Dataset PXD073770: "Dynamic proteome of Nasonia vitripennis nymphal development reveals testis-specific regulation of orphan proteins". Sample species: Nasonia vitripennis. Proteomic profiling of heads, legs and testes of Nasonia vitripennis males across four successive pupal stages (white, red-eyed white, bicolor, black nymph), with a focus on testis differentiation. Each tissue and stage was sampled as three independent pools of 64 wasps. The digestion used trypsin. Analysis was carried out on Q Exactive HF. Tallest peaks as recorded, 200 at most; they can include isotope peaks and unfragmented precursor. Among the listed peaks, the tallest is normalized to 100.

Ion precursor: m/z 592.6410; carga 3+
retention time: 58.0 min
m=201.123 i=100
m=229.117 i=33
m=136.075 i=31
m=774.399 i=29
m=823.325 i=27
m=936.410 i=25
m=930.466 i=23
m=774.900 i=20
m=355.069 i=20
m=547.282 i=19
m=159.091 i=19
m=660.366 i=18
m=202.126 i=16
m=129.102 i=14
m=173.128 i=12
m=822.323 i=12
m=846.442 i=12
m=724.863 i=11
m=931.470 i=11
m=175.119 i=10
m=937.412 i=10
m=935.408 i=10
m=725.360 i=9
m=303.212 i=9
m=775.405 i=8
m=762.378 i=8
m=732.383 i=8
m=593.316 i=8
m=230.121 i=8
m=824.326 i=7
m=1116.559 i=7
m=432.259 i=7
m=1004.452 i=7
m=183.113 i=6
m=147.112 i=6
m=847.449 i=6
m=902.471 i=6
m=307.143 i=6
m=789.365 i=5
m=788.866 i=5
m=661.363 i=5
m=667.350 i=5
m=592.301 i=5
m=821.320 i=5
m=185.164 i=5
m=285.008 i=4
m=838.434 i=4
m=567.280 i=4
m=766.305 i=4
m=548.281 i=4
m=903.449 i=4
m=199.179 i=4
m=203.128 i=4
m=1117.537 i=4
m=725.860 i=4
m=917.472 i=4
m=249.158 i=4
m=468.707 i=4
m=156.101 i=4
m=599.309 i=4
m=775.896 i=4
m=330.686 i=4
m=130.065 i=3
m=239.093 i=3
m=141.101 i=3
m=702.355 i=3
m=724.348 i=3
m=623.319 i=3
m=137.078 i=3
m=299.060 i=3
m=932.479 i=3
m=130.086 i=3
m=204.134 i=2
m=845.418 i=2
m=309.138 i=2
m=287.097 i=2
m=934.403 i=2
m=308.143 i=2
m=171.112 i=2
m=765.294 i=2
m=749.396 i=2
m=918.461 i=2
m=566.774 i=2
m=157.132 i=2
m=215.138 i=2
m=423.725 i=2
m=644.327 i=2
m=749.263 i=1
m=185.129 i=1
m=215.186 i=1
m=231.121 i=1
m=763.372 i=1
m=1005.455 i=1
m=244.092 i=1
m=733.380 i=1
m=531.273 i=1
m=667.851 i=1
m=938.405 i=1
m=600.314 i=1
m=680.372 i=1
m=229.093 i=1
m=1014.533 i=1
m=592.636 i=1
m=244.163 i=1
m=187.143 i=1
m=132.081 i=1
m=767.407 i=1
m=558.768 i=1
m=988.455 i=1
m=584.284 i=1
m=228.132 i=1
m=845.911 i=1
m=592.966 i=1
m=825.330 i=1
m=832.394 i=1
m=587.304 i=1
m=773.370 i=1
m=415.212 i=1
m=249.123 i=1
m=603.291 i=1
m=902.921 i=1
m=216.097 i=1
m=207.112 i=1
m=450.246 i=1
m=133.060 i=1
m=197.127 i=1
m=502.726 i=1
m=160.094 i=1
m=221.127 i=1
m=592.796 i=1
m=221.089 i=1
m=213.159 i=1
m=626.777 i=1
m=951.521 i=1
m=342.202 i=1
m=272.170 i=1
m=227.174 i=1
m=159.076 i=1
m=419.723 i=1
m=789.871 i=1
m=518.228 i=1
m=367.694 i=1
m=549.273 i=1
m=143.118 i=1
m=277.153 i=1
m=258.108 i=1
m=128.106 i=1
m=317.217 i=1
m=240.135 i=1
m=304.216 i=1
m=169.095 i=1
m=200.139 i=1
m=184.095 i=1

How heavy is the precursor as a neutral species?
Subtract 1.00728 from the m/z and multiply the result by 3: 1774.901 Da.

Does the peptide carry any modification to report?
No modifications to list.

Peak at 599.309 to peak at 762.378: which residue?
The gap comes to 163.069. The residue that fits is tyrosine (Y), residue mass 163.063.

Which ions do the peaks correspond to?
136.075 is immonium Y; 137.078 is immonium Y isotope; 141.101 is internal PA-CO; 159.091 is immonium W; 160.094 is immonium W isotope; 169.095 is internal PA; 175.119 is y1; 185.164 is internal LV-CO; 201.123 is a2; 202.126 is a2 isotope; 203.128 is a2 2nd isotope; 213.159 is internal LV; 229.117 is b2; 230.121 is b2 isotope; 303.212 is y2; 304.216 is y2 isotope; 330.686 is y5^2; 415.212 is y6-NH3^2; 423.725 is y6^2; 432.259 is y3; 547.282 is y4; 548.281 is y4 isotope; 558.768 is b9^2; 592.636 is precursor^3; 592.966 is precursor^3 isotope; 599.309 is b5; 600.314 is b5 isotope; 660.366 is y5; 667.350 is y10^2; 667.851 is y10^2 isotope; 724.863 is y11^2; 725.360 is y11^2 isotope; 725.860 is y11^2 2nd isotope; 762.378 is b6; 774.399 is y12^2; 774.900 is y12^2 isotope; 775.405 is y12^2 2nd isotope; 846.442 is y6; 847.449 is y6 isotope; 902.471 is a8; 917.472 is y7; 930.466 is b8; 931.470 is b8 isotope; 932.479 is b8 2nd isotope; 1014.533 is y8

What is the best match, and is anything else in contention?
{"DLVDRYPAWLDEKR": 0.99}

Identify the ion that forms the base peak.
The peak at m/z 201.123 is the ion a2, which here means the first 2 residues (DL), charge 1+, minus CO.

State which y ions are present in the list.
y1, y2, y3, y4, y5, y6, y7, y8, y10, y11 and y12.

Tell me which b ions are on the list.
b2, b5, b6, b8 and b9.